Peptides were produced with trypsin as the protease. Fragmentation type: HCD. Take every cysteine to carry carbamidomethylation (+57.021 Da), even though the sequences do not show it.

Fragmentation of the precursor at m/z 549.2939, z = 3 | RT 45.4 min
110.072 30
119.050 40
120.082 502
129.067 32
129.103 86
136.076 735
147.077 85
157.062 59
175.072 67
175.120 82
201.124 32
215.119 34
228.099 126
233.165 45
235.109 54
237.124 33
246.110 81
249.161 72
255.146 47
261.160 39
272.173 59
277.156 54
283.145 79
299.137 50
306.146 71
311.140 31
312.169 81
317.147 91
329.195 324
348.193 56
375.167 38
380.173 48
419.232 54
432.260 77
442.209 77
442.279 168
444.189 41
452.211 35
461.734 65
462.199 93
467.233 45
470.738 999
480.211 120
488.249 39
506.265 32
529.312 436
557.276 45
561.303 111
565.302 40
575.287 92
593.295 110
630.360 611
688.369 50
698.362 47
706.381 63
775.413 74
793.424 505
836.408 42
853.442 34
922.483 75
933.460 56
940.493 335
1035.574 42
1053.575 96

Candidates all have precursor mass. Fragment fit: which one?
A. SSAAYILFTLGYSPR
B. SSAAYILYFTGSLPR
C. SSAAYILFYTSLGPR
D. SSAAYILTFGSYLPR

Candidate C.

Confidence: very high, 99%
Identified fragments: {"imm. F": 120.08, "imm. Y": 136.08, "a_2": 147.08, "b_2-H2O": 157.06, "b_2": 175.07, "y_1": 175.12, "SL internal": 201.12, "b_3-H2O": 228.10, "LF-CO internal": 233.17, "AY internal": 235.11, "b_3": 246.11, "YI-CO internal": 249.16, "y_2-NH3": 255.15, "LF internal": 261.16, "y_2": 272.17, "YI internal": 277.16, "FY-CO internal": 283.15, "b_4-H2O": 299.14, "AAY internal": 306.15, "FY internal": 311.14, "y_3-NH3": 312.17, "b_4": 317.15, "y_3": 329.20, "AYI internal": 348.19, "AAYI internal": 419.23, "y_4": 442.28, "b_5-H2O": 462.20, "b_5": 480.21, "y_5": 529.31, "a_6": 565.30, "b_6-H2O": 575.29, "b_6": 593.30, "y_6": 630.36, "b_7-H2O": 688.37, "b_7": 706.38, "y_7-H2O": 775.41, "y_7": 793.42, "b_8": 853.44, "y_8-H2O": 922.48, "y_8": 940.49, "y_9-H2O": 1035.57, "y_9": 1053.58}